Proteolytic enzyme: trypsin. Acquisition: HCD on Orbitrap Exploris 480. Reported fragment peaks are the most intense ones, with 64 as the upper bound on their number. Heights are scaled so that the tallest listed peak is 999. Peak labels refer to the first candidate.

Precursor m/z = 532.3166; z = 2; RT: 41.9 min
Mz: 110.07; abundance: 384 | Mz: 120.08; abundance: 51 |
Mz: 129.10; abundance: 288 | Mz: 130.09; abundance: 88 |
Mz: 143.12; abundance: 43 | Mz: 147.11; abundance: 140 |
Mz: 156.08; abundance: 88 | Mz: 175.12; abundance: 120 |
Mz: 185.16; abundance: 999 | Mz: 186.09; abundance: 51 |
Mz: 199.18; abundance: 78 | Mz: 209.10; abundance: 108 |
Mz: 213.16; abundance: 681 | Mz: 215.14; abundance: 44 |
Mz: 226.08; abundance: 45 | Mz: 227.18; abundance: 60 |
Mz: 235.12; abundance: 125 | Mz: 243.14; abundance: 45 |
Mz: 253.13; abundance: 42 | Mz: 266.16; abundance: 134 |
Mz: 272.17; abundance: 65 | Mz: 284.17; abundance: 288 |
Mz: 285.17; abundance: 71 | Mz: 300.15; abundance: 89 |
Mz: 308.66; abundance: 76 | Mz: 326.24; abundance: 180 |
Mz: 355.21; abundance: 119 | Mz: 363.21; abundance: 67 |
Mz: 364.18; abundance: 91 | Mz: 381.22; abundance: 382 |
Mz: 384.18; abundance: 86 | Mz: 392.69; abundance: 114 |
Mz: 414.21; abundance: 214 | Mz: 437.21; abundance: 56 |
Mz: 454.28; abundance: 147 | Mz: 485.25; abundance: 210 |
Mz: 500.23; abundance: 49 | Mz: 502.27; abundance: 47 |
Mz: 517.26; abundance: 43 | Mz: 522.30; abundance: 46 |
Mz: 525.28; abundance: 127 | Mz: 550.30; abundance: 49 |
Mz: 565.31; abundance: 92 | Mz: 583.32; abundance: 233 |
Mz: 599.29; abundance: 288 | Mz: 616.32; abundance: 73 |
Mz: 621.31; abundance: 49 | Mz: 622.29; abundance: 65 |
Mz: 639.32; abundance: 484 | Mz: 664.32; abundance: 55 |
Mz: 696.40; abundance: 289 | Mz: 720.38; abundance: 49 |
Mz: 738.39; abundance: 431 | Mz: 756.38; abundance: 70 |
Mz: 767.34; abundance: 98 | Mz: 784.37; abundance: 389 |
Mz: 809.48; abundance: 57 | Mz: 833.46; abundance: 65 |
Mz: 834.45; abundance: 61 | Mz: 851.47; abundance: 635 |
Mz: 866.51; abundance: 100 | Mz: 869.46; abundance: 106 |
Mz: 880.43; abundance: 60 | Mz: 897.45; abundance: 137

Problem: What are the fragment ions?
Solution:
ion	m/z
a2	185.16
b2	213.16
y8	851.47
y6	639.32
y7	738.39
H immonium	110.07
y3	381.22
y1-H2O	129.10
y2	284.17
b3	326.24
y1	147.11
y2-H2O	266.16
y5	525.28
int(PH)	235.12
y1-NH3	130.09
int(IL-CO)	199.18
y3-H2O	363.21
y6-NH3	622.29
y8-H2O	833.46
y8-NH3	834.45
int(IL)	227.18
y6-H2O	621.31
y7-H2O	720.38

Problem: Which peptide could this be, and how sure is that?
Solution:
1) VILVNGSPHK: confident
Likely also present: RQEANQGLIEVAHK, charge 3, m/z 531.62; its peaks: b2 285.17, y3 355.21, b3 414.21, y4 454.28, b4 485.25, y5 583.32, b5 599.29, y6 696.40, b7 784.37, y7 809.48, y8 866.51, b8 897.45